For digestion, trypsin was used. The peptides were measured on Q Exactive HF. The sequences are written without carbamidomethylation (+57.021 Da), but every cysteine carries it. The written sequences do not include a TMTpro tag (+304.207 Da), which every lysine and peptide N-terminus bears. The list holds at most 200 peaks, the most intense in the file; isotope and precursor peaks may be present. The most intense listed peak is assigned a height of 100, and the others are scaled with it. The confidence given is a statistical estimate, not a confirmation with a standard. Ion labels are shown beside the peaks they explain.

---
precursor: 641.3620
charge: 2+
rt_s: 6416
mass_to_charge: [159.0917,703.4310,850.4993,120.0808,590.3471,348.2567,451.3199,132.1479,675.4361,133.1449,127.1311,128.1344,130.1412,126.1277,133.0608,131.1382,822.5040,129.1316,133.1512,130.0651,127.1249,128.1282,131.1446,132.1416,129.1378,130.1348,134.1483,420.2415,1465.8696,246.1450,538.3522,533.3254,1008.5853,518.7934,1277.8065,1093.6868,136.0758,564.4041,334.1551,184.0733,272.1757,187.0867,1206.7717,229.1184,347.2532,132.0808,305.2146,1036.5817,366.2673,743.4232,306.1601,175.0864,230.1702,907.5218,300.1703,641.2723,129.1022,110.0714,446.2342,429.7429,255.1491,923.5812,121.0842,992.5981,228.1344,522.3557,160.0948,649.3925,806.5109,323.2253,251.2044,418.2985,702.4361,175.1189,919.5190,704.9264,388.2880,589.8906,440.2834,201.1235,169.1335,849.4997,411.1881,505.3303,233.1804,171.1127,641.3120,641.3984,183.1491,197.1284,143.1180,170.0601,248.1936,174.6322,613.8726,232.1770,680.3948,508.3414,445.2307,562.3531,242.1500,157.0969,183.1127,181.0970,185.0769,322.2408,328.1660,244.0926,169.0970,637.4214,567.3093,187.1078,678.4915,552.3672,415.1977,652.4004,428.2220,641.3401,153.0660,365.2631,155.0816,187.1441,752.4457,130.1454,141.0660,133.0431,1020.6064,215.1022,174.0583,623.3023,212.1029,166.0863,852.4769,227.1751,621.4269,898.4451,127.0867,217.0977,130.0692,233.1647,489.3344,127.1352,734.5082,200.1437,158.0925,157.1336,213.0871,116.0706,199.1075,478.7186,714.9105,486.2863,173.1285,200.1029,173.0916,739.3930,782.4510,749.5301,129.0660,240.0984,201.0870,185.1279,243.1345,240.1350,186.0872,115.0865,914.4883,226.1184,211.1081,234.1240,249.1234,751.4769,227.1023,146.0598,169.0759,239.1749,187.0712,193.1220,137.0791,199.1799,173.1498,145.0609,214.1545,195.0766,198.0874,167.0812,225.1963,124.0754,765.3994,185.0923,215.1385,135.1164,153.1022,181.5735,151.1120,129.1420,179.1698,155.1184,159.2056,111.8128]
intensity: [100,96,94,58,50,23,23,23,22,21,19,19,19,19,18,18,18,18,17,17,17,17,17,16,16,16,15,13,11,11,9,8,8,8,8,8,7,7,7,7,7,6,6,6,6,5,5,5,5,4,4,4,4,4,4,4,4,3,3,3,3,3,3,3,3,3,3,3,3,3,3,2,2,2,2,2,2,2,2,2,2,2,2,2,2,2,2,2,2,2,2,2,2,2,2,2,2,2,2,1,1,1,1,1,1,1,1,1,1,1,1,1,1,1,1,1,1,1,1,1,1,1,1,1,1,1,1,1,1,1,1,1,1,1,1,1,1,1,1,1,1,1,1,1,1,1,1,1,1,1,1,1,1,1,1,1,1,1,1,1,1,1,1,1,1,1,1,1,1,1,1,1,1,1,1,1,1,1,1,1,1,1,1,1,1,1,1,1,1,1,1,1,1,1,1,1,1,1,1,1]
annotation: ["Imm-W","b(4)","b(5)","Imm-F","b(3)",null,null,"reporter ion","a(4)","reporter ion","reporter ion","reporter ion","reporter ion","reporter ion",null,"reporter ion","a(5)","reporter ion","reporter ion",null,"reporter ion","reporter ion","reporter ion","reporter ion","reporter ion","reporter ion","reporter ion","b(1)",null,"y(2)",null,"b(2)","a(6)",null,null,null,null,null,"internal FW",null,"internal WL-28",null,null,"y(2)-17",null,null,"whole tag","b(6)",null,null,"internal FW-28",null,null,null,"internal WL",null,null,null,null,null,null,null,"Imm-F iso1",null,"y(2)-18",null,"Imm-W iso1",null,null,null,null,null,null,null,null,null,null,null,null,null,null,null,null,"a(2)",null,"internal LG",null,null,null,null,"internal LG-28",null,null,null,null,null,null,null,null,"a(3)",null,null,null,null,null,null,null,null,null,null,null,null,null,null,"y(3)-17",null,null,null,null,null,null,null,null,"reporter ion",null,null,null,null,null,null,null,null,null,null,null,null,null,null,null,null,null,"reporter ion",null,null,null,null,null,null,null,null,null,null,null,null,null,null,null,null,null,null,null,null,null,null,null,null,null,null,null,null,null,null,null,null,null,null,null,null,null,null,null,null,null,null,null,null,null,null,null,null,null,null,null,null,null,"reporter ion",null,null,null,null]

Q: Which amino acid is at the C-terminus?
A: Asparagine, symbol N.

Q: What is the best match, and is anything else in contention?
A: {"DLGIFWLN": 0.95}

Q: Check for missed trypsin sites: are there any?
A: It has none.

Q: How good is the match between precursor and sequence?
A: Compared with the calculated m/z (641.3618), the error amounts to +0.4 ppm.